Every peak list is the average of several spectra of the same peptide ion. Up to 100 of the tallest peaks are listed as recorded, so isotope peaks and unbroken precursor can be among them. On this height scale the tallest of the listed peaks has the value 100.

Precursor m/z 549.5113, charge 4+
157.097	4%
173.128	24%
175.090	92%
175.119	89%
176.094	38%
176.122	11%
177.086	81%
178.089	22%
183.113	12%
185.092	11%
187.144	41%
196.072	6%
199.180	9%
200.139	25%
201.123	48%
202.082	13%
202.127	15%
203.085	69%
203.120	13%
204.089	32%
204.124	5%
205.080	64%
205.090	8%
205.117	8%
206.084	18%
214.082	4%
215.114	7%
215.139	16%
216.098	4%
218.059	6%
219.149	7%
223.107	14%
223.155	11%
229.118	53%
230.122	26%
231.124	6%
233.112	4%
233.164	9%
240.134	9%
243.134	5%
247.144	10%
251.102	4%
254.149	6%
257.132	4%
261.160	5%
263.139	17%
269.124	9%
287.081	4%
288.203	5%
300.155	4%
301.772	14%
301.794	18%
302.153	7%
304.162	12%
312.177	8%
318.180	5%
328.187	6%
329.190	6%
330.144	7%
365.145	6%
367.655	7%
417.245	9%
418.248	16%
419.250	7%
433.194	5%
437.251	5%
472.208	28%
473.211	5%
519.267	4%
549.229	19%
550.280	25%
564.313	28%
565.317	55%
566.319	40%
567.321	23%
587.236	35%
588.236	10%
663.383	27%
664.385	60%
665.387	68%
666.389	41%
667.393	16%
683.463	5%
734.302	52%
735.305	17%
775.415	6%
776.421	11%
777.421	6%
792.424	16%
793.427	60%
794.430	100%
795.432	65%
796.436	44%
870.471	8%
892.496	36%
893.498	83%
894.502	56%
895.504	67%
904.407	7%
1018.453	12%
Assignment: AGSC[Carbamidomethyl]GPGNLHLINGLFDC[Carbamidomethyl]HR
Reliability: 90%
Cleavages seen: 7 of 19; Source protein: Pyruvate dehydrogenase [ubiquinone] (poxB, P07003); Protein positions: 71-90; Species: Escherichia coli
Identified fragments:
175.12 → y1
176.12 → y1 M+1
216.10 → b3
312.18 → y2
367.66 → y5(2+)
472.21 → y3
473.21 → y3 M+1
734.30 → y5
735.31 → y5 M+1
904.41 → y7
1018.45 → y8

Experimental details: In terms of species, the sample is from Escherichia coli. Which fragmentation method? HCD.